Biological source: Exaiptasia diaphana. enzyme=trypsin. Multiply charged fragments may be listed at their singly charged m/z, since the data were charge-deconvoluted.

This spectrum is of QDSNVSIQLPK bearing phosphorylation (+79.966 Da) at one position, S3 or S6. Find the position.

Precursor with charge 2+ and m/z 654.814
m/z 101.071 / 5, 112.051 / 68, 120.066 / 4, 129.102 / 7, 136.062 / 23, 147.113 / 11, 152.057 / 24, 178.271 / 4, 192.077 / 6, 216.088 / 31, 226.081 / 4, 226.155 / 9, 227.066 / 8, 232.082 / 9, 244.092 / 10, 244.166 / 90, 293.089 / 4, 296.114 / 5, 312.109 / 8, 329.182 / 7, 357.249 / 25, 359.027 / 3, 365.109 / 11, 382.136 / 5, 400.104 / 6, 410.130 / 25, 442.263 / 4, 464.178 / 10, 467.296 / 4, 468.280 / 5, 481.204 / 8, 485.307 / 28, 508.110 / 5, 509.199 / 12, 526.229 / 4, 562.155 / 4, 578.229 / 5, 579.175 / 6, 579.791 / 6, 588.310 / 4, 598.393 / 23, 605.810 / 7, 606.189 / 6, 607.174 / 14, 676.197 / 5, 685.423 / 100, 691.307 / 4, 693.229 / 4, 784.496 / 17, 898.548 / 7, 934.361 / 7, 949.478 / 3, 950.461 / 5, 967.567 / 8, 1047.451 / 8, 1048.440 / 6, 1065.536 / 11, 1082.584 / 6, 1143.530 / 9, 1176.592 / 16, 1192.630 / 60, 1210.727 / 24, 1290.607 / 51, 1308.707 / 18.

The site turns out to be S3: QDS(ph)NVSIQLPK. S3 fits y6 at 685.423 and y7 at 784.496; the alternative, S6, fails to.

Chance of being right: 0.99
Assignments:
  147.113 y1
  244.166 y2
  357.249 y3
  485.307 y4
  598.393 y5
  685.423 y6
  784.496 y7
  1065.536 y9
  244.092 b2
  129.102 y1-H2O
  226.155 y2-H2O
  467.296 y4-H2O
  468.280 y4-NH3
  967.567 y9-H3PO4
  1082.584 y10-H3PO4
  226.081 b2-H2O
  227.066 b2-NH3
  508.110 b4-NH3
  526.229 b5-H3PO4
  606.189 b5-H2O
  607.174 b5-NH3
  693.229 b6-H2O
  934.361 b8-H2O
  1047.451 b9-H2O
  1048.440 b9-NH3
  101.071 a1
  329.182 int. SIQ
  442.263 int. SIQL